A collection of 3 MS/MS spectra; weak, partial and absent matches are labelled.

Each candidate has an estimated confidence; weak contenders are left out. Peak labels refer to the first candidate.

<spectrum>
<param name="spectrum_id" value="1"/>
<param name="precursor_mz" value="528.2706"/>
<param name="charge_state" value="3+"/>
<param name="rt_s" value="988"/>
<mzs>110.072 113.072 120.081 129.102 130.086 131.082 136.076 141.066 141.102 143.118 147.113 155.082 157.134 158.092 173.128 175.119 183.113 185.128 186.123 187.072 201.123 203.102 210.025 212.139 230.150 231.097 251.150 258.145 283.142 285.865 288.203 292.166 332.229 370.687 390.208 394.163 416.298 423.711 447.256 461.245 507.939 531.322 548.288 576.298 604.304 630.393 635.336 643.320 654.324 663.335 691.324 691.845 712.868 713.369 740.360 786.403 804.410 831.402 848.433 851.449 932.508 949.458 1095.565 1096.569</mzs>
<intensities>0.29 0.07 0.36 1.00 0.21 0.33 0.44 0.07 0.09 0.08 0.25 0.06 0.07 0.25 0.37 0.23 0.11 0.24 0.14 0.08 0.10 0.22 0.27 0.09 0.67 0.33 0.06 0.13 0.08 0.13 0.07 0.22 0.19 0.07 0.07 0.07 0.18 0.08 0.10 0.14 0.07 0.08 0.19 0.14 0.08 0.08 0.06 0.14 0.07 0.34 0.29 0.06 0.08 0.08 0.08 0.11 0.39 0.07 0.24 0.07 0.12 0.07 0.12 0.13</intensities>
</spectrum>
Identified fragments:
147.113 y1
332.229 y3
447.256 y4
576.298 y5
691.324 y6
804.410 y7
932.508 y8
1095.565 y9
548.288 y9(2+)
663.335 y11(2+)
712.868 y12(2+)
258.145 b2
129.102 y1-H2O
130.086 y1-NH3
786.403 y7-H2O
654.324 y11-H2O(2+)
131.082 a1
230.150 a2
394.163 int TEY
136.076 imm. Y
713.369 y12(2+)+i
1096.569 y9+i
Proposed peptide: (+57.02)-TVTEYKIDEDGKK 80%

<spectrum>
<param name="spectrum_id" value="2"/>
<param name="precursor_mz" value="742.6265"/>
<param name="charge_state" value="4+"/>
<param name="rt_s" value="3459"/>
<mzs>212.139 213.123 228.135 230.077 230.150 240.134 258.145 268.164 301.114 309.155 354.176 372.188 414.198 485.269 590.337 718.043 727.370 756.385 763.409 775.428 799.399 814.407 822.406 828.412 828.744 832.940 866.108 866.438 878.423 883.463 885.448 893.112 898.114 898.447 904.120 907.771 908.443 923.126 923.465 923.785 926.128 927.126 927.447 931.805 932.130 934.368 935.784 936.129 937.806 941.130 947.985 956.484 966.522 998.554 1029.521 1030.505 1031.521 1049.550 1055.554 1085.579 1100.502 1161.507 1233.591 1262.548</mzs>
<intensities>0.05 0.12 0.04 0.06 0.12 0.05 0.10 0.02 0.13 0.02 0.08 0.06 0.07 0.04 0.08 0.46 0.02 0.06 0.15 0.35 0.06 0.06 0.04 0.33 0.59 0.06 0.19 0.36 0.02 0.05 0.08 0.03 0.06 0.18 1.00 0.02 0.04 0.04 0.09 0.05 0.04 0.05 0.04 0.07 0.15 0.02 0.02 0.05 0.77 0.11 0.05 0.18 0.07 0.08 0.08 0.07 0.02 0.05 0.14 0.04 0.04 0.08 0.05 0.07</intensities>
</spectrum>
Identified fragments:
763.409 y7
590.337 y10(2+)
775.428 y13(2+)
832.940 y14(2+)
883.463 y15(2+)
947.985 y16(2+)
718.043 y18(3+)
756.385 y19(3+)
799.399 y20(3+)
828.412 y21(3+)
866.108 y22(3+)
904.120 y23(3+)
937.806 y24(3+)
258.145 b2
372.188 b3
485.269 b4
1049.550 y9-NH3
1233.591 y21-NH3(2+)
240.134 b2-H2O
354.176 b3-H2O
230.150 a2
228.135 int NL
828.744 y21(3+)+i
866.438 y22(3+)+i
Proposed peptide: (+57.02)-VTNLSEDTRETDLQELFRPFGSISR 65%

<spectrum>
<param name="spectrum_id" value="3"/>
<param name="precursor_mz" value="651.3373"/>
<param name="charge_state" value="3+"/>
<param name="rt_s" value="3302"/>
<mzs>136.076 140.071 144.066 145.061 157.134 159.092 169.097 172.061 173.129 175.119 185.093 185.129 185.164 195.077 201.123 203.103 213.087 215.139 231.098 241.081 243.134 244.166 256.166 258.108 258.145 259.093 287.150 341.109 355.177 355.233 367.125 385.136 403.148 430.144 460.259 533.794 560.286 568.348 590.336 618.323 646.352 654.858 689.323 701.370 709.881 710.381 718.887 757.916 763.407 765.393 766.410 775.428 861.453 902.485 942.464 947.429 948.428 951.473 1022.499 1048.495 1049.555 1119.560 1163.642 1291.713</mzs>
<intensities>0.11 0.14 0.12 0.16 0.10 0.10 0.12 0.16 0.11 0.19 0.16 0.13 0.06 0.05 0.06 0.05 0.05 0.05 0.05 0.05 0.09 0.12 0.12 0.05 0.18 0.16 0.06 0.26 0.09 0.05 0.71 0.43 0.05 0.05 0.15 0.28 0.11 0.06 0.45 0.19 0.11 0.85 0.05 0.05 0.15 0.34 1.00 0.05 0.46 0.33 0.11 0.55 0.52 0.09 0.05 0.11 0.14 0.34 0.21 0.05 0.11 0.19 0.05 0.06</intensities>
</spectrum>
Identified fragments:
175.119 y1
763.407 y7
460.259 y8(2+)
533.794 y9(2+)
590.336 y10(2+)
654.858 y11(2+)
718.887 y12(2+)
775.428 y13(2+)
861.453 y14(2+)
231.098 b2
403.148 b3
902.485 y8-NH3
1049.555 y9-NH3
709.881 y12-H2O(2+)
213.087 b2-H2O
385.136 b3-H2O
203.103 a2
145.061 int GS
173.129 int SI-CO
201.123 int SI
215.139 int EL-CO
243.134 int EL
258.108 int QE
258.145 int GSI
Proposed peptide: ETD(+57.02)LQELFRPFGSISR 90%
Chemical formula: C86H134N24O28

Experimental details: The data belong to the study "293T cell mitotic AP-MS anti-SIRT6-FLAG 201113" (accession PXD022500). The sample originates from Homo sapiens. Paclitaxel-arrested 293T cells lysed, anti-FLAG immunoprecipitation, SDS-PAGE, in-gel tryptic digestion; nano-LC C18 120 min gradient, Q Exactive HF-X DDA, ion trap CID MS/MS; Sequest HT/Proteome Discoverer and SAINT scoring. Sample details: strain: HEK293T; material: cells; treatment: paclitaxel (mitotic arrest); time: mitosis; medium: DMEM with 10% fetal bovine serum; extract: anti-FLAG immunoprecipitation, in-gel digest. Proteins were cut into peptides with trypsin. Precursor fragmentation: HCD.